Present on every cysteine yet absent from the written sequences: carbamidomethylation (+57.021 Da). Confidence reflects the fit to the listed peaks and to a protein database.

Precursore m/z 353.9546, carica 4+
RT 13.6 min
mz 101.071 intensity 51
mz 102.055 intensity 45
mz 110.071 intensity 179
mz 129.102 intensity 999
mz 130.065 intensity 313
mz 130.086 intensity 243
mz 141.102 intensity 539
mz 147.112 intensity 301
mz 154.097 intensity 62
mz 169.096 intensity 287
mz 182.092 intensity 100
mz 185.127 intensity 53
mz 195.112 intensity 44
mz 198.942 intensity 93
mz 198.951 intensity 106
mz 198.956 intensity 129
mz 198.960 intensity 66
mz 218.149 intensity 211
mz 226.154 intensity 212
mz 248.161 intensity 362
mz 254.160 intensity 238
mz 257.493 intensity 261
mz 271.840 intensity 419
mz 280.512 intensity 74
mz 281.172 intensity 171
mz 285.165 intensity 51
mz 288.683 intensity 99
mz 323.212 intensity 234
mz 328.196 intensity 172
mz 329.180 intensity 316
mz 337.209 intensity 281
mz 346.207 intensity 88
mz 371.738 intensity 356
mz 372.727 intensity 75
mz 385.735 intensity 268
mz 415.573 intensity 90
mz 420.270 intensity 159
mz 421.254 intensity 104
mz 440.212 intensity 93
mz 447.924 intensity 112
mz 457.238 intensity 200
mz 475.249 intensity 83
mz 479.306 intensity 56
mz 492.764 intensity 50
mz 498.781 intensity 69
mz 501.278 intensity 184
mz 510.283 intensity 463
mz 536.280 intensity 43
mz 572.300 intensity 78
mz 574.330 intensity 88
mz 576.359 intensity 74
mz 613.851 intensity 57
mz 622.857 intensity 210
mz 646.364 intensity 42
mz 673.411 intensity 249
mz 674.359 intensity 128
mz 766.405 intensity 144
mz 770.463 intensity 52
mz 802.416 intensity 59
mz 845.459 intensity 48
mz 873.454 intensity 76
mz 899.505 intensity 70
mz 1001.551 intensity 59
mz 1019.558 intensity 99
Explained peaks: 147.112 = y1 +K | 218.149 = y2 +A | 346.207 = y3 +Q | 475.249 = y4 +E | 572.300 = y5 +P | 766.405 = y7 +PP | 1019.558 = y9 +PR | 510.283 = y9(2+) | 574.330 = y10(2+) +K | 622.857 = y11(2+) +P | 415.573 = y11(3+) | 447.924 = y12(3+) +P | 169.096 = b2 +AP | 372.727 = b7(2+) | 421.254 = b8(2+) +P | 281.172 = b8(3+) | 129.102 = y1-H2O | 130.086 = y1-NH3 | 328.196 = y3-H2O | 329.180 = y3-NH3 | 457.238 = y4-H2O | 1001.551 = y9-H2O | 501.278 = y9-H2O(2+) | 613.851 = y11-H2O(2+) | 141.102 = a2 | 479.306 = internal PKPR | 576.359 = internal PPKPR | 673.411 = internal PPKPRP | 674.359 = internal PRPPPE | 101.071 = imm(Q) | 102.055 = imm(E)
Leading candidate: APPKPRPPPEQAK
Estimated probability: 0.99
Molecular formula: C64H105N19O17
Theoretical neutral mass: 1411.7936 Da
Backbone bonds with an ion: 11 of 12
From protein: Probable helicase with zinc finger domain (HELZ, P42694)
Protein's organism: Homo sapiens
Precursor neutral mass: 1411.789 Da

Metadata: Sample organism: Homo sapiens. HEK293 cells lysed in guanidine hydrochloride or RIPA buffer, digested, methyl-arginine peptides immunoenriched (including monomethyl-arginine), fractionated into 14 fractions; SILAC for knockdown/inhibitor experiments; nano-UPLC on Q Exactive. Proteins were proteolysed with trypsin. Peptide fragmentation: HCD.